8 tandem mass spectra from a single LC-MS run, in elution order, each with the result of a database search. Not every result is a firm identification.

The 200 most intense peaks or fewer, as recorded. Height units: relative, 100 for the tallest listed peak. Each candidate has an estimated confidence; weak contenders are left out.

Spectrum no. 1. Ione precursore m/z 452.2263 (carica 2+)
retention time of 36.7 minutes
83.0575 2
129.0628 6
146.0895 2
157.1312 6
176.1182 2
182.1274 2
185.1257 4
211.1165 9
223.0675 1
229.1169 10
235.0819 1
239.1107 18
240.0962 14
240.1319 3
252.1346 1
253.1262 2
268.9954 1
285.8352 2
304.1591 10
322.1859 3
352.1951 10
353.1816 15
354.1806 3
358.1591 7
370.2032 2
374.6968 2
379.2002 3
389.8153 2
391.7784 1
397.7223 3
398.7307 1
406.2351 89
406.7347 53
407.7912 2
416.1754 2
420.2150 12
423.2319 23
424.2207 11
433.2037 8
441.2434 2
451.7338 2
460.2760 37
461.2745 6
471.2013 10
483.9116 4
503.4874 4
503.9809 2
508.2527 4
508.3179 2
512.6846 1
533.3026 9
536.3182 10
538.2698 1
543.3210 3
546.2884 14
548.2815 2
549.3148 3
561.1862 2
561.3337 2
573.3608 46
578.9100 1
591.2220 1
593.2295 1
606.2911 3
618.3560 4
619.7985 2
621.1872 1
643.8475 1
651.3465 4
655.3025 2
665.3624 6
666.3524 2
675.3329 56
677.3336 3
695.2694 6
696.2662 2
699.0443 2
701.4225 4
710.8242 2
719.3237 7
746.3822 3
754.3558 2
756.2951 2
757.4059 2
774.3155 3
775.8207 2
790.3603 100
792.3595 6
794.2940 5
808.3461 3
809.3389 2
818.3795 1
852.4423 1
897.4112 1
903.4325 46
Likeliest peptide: IDELEER
Reliability: 75%
Competing matches: something unlisted (prob. 25%)
Labelled peaks: 304.1591 -> y2; 433.2037 -> y3; 546.2884 -> y4; 675.3329 -> y5; 790.3603 -> y6; 229.1169 -> b2; 358.1591 -> b3; 416.1754 -> y3-NH3

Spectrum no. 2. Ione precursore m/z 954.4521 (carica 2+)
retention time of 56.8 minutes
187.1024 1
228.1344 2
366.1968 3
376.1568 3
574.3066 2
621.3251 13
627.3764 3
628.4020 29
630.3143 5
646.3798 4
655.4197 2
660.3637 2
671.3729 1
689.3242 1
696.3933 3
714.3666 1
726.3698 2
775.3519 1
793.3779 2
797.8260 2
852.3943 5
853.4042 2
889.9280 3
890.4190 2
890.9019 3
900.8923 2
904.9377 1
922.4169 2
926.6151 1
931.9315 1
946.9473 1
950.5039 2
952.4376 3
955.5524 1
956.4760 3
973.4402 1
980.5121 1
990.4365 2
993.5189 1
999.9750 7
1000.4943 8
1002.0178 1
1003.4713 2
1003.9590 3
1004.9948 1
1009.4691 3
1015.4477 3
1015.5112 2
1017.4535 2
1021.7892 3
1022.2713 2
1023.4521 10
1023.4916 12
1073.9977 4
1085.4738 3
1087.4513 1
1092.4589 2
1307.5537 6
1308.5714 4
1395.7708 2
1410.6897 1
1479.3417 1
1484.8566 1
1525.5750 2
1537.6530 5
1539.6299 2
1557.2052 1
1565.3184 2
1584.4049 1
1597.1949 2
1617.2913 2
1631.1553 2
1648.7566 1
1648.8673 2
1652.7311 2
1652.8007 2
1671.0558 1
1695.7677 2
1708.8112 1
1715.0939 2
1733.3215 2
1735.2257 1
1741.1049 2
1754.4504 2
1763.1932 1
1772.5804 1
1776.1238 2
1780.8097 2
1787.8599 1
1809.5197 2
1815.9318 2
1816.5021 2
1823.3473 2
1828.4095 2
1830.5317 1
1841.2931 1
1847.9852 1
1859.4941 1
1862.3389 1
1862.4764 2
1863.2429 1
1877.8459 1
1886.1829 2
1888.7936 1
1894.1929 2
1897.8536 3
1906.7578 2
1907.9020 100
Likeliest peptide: no confident match

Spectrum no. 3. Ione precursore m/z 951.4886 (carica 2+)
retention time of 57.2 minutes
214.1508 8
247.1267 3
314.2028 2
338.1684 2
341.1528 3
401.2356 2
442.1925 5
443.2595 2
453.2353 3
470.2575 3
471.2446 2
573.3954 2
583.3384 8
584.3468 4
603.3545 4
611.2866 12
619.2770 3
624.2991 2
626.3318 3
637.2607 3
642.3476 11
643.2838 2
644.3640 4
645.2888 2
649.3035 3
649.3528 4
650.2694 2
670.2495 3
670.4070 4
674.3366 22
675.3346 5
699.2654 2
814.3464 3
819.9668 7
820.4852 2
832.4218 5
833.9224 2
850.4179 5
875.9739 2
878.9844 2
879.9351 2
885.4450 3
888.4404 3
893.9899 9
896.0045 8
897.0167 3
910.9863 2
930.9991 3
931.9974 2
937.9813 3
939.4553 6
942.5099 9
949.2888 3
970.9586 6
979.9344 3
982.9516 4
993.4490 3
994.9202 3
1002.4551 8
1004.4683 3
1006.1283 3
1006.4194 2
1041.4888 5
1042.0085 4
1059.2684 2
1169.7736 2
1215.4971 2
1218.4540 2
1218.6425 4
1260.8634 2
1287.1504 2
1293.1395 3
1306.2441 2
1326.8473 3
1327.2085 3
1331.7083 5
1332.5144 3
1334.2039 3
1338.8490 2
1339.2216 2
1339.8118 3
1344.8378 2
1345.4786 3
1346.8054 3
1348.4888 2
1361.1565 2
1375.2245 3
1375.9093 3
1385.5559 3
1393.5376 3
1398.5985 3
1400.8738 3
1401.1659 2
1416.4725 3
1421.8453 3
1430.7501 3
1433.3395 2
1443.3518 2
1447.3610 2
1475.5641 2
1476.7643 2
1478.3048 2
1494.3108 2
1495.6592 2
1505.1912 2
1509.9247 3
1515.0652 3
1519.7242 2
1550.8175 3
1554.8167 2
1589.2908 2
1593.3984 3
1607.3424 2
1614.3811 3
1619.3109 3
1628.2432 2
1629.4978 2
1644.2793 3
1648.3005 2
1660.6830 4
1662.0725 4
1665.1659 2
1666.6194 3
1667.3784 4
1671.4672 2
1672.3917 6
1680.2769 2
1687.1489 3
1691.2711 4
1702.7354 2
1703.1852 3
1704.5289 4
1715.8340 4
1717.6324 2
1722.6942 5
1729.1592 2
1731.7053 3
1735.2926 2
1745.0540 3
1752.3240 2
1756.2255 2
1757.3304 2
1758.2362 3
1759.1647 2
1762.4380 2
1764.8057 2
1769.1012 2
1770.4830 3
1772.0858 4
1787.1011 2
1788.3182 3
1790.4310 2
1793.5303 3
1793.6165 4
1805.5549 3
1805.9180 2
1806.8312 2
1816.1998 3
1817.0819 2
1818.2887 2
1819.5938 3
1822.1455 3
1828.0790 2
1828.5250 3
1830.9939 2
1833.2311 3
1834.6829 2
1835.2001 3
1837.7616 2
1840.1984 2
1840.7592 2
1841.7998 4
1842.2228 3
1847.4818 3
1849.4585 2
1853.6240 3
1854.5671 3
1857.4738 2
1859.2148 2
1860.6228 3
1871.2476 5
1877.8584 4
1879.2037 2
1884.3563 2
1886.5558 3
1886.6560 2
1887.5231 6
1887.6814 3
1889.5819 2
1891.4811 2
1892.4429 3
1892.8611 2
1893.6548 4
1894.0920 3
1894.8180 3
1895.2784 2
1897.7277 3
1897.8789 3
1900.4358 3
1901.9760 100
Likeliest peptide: IDQDVLSQC(+57.02)NSQIILR
Reliability: 55%
Competing matches: something unlisted (prob. 45%)
Labelled peaks: 1218.6425 -> y10; 1331.7083 -> y11; 1430.7501 -> y12; 1901.9760 -> prec

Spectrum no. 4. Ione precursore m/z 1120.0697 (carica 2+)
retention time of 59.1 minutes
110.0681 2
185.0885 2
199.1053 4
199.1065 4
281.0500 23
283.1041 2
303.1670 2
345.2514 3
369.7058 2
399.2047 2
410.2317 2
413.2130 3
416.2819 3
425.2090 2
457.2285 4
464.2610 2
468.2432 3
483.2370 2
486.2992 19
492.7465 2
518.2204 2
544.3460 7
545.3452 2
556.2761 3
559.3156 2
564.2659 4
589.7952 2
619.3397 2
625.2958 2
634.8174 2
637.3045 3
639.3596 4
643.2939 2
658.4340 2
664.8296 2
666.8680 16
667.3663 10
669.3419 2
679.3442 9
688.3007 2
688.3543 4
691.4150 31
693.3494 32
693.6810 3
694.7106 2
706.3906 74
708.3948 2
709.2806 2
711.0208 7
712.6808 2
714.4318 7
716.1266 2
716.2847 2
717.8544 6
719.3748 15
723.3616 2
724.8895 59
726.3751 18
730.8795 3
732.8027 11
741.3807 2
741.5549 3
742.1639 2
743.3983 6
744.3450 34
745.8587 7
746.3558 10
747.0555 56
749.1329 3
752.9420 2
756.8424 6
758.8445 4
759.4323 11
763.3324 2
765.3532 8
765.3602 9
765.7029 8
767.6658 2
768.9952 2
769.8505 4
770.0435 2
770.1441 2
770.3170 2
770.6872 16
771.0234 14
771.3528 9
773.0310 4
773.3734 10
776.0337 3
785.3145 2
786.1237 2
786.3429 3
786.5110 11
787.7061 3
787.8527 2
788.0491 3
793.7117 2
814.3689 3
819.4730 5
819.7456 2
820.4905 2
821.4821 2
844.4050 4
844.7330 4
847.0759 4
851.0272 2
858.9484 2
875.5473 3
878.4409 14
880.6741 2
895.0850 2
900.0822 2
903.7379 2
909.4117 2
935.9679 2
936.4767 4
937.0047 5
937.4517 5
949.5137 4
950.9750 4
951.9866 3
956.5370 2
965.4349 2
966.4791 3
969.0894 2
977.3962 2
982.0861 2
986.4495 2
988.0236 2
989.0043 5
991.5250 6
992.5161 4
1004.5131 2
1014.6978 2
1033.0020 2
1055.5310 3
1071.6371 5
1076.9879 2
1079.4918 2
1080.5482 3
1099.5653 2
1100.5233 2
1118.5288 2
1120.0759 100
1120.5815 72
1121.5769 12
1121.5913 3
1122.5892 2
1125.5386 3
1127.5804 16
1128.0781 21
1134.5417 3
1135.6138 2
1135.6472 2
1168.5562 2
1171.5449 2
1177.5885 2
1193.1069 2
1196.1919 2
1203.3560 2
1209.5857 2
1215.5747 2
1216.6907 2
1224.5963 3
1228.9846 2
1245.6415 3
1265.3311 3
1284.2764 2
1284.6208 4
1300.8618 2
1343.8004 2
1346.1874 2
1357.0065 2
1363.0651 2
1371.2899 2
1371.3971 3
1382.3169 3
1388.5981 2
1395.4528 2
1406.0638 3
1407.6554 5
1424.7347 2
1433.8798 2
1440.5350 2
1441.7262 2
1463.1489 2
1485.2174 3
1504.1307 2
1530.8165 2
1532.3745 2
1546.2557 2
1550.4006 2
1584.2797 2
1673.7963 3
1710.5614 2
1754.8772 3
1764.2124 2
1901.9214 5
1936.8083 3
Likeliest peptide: no peptide assigned

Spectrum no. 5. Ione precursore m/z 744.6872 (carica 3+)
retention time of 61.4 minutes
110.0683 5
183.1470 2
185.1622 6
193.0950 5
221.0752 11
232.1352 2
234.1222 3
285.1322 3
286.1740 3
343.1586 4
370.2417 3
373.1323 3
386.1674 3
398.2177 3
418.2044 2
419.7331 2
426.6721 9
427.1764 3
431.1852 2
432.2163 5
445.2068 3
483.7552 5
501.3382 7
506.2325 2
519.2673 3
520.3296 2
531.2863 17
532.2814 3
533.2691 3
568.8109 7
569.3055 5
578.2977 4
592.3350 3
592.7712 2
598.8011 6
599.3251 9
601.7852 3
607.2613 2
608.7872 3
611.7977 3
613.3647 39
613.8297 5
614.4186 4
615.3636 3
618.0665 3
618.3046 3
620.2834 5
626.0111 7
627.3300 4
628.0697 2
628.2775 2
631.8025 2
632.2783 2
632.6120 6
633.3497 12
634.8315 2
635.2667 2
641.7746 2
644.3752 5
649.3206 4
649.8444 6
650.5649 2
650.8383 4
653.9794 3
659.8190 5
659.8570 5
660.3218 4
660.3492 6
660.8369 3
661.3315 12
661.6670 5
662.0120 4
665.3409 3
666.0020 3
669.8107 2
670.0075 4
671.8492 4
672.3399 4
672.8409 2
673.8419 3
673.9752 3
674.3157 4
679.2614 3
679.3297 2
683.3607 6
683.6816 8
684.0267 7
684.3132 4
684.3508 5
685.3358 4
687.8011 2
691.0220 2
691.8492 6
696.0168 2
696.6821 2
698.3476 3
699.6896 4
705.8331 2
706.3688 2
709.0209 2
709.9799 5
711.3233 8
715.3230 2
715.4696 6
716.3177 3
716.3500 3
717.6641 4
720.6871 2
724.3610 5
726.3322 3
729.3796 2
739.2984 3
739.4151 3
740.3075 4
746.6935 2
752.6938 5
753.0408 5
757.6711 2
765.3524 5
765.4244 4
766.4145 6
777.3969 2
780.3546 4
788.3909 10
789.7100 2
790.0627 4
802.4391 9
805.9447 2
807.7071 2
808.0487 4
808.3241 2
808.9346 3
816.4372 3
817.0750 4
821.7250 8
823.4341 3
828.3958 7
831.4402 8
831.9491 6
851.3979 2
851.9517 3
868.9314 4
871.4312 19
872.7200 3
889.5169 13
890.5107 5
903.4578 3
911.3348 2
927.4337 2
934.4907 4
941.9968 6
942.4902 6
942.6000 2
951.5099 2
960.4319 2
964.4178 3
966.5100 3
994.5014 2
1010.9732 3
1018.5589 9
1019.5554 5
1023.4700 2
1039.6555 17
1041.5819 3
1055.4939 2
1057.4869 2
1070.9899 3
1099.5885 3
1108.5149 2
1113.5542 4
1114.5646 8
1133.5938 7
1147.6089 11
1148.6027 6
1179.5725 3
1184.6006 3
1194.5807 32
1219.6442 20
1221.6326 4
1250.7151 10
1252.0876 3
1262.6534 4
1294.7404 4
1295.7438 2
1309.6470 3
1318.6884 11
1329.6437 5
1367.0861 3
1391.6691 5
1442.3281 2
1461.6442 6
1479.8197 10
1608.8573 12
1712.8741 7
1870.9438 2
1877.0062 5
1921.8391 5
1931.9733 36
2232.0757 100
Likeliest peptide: not identified

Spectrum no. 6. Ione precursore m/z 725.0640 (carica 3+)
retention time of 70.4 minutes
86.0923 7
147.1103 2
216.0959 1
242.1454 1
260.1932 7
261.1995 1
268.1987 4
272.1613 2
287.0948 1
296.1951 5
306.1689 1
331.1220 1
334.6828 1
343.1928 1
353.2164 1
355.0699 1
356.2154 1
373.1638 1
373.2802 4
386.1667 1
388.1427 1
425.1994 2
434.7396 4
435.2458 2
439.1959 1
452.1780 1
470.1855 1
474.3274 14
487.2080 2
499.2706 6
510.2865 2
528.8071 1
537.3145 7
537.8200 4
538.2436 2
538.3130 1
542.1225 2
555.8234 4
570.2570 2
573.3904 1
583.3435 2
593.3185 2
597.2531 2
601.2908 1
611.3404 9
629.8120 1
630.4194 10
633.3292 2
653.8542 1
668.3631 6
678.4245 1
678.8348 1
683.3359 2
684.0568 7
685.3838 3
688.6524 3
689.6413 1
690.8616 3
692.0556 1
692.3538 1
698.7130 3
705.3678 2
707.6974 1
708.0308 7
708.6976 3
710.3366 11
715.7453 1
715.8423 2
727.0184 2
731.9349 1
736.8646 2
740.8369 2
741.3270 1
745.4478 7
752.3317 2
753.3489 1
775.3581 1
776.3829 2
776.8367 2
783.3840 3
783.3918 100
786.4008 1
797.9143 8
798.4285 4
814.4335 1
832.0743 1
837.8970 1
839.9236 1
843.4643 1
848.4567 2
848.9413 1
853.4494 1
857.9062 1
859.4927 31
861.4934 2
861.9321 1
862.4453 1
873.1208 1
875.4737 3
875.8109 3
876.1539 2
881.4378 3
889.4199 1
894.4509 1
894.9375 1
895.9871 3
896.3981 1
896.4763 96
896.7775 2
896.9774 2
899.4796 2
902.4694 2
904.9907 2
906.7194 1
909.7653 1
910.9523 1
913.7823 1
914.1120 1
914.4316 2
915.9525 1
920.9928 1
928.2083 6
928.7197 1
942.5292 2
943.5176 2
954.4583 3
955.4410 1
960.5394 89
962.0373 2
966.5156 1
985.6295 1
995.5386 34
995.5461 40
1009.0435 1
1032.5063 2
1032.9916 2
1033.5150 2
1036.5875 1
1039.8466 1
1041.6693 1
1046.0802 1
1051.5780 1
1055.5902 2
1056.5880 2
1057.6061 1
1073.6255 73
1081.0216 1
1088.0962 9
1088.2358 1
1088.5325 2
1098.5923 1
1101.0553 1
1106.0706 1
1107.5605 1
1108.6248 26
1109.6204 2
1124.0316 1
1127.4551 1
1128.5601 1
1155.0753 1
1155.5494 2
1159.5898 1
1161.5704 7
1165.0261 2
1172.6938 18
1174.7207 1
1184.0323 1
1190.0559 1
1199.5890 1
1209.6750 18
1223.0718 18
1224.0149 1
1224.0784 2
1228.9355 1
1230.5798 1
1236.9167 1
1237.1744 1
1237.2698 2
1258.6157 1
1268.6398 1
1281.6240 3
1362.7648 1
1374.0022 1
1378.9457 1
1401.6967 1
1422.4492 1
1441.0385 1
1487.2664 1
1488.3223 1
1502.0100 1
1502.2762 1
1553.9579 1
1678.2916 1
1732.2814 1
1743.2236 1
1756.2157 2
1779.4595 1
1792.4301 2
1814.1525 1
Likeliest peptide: unknown

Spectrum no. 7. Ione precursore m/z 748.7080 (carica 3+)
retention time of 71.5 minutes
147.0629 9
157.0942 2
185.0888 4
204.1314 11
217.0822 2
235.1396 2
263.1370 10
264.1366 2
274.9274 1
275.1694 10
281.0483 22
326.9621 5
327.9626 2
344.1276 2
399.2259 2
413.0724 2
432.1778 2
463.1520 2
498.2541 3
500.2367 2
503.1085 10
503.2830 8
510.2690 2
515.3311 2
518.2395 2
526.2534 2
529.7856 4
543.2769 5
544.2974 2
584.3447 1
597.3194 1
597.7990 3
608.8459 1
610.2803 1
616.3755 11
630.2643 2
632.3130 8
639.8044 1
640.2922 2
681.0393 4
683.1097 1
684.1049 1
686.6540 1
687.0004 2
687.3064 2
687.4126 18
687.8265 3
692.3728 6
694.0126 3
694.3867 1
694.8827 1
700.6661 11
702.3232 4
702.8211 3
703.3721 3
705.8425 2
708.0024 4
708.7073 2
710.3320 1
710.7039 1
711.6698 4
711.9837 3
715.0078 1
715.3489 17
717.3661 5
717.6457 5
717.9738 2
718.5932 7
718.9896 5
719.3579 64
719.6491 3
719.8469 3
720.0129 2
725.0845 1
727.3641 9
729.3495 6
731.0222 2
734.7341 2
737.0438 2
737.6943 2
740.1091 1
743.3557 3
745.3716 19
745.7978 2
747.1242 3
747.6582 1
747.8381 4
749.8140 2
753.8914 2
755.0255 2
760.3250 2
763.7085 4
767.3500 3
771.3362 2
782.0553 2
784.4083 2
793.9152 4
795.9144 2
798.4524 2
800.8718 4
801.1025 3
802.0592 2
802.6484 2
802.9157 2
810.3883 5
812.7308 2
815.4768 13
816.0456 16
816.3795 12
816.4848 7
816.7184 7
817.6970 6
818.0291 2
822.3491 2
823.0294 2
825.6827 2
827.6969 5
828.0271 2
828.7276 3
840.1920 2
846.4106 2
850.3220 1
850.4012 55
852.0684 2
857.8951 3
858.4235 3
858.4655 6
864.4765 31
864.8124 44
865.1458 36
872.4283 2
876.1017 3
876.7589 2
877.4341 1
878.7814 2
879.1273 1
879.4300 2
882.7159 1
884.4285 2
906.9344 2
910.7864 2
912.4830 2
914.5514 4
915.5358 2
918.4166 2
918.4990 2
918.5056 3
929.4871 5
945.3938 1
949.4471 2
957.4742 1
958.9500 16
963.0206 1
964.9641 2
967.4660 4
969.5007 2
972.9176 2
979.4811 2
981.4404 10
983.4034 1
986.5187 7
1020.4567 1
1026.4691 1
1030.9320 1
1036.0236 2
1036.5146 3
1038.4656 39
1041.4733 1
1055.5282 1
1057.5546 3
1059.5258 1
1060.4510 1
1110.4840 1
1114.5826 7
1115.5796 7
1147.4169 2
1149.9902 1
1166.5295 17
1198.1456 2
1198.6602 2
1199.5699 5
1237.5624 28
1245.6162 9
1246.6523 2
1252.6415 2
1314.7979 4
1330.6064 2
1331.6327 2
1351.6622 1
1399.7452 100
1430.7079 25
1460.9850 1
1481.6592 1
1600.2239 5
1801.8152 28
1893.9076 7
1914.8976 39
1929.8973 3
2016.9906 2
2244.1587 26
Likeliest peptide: unassigned

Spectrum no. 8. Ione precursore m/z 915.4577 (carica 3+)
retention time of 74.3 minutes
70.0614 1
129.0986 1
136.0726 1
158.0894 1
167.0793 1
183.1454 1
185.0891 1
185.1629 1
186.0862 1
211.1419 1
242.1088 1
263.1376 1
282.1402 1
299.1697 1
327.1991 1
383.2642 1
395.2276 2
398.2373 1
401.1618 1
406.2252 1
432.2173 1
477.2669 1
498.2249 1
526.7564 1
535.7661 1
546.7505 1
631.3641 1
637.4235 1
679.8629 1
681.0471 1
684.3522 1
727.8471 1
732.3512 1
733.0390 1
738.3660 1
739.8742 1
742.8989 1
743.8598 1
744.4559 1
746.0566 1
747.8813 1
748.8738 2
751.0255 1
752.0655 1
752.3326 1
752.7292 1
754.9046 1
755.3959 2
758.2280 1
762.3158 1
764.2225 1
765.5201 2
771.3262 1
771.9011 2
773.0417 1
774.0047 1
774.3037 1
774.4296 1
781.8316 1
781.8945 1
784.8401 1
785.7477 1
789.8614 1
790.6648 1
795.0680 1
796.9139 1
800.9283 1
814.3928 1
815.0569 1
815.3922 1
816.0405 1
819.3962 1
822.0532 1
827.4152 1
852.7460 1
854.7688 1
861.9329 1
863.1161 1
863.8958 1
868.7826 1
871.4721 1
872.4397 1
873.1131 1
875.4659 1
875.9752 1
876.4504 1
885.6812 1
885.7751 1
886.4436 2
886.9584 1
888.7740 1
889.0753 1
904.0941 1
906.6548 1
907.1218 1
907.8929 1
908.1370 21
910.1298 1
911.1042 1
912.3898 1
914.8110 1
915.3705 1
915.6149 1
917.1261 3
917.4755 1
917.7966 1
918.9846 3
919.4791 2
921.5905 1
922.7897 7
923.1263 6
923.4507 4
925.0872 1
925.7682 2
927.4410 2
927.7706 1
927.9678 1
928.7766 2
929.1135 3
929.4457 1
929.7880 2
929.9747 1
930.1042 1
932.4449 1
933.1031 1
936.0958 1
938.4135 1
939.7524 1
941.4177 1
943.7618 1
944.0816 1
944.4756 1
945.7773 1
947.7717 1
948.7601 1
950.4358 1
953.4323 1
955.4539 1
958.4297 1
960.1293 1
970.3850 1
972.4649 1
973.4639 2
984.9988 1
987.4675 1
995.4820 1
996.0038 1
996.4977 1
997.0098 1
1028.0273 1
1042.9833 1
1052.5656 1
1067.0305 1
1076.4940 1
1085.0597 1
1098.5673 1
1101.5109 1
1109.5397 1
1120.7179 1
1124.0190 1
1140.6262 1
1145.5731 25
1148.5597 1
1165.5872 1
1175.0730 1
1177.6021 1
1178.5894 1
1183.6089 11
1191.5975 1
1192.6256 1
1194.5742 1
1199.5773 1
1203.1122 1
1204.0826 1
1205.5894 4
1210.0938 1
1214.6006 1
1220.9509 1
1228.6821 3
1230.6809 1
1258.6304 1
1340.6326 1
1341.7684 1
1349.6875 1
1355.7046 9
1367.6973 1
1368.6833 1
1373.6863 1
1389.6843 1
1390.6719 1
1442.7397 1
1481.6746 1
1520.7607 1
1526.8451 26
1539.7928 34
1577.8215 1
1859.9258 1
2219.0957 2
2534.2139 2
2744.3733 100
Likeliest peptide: unidentified

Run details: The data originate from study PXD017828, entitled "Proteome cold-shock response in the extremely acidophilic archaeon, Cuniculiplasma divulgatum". The sample under study is from Cuniculiplasma divulgatum. The study asks how the acidophilic archaeon Cuniculiplasma divulgatum responds to a short cold shock. Triplicate exponential cultures grown at 37 °C were split; one half was placed at 0 °C for 3 h while the other half stayed at 37 °C, and intracellular proteomes were compared by label-free quantification. Cells bead-beaten in ammonium bicarbonate with protease inhibitors; RapiGest denaturation, DTT/iodoacetamide, overnight trypsin digestion; glycophosphorylase B standard spiked; nanoACQUITY UPLC with SYNAPT G2-Si label-free quantification. Recorded for this sample: strain: S5 (JCM 30642T); material: cells; medium: modified DSMZ medium 88. The protease used was trypsin.